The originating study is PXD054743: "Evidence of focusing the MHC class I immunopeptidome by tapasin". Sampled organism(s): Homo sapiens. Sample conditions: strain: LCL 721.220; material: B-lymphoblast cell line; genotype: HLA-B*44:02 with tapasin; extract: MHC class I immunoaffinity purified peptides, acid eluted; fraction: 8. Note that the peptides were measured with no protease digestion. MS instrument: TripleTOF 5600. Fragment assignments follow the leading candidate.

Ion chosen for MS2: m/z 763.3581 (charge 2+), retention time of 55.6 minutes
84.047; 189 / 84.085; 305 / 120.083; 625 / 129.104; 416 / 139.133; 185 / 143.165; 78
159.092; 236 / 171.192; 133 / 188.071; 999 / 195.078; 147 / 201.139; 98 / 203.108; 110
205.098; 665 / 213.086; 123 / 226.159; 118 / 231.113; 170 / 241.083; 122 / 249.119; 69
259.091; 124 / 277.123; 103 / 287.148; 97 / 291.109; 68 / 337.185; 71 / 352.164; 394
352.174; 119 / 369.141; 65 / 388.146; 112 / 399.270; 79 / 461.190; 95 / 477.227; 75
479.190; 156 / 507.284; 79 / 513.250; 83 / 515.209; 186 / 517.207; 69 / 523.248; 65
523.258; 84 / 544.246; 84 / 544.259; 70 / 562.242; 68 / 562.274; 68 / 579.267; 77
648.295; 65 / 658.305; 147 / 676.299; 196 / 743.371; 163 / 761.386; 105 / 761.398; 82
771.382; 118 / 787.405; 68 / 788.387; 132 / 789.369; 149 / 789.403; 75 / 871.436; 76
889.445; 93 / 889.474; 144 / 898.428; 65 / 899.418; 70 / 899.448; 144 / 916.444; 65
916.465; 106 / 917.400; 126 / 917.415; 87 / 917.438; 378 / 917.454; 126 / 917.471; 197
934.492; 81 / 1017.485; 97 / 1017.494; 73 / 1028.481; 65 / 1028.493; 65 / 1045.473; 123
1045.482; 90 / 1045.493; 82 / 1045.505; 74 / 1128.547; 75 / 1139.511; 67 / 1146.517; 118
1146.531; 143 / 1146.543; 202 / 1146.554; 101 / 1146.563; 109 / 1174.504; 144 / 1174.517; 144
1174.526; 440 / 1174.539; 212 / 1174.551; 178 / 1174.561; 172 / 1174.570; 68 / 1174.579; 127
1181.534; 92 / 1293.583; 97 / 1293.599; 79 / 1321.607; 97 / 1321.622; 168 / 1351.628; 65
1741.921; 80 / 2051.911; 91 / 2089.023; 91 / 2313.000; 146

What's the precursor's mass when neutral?
Taking the proton mass 1.00728 off the m/z and then multiplying by 2 gives 1524.702 Da.

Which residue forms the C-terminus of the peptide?
W, that is, tryptophan.

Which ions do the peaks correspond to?
- y1, 205.10
- y2, 352.16
- b2, 259.09
- b5, 676.30
- b6, 789.40
- b7, 917.45
- b8, 1045.51
- b8++, 523.26
- b9, 1174.55
- b10, 1321.62
- b2-H2O, 241.08
- b3-H2O, 388.15
- b4-H2O, 544.25
- b5-H2O, 658.31
- b6-H2O, 771.38
- b7-H2O, 899.45
- b8-NH3, 1028.48
- b9-NH3++, 579.27
- a6, 761.40
- a9, 1146.55
- imm F, 120.08
- imm W, 159.09

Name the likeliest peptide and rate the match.
EEFRNLQQEFW, probability 0.99

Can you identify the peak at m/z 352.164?
The ion y2 accounts for m/z 352.164: the last 2 residues (FW), charge 1+.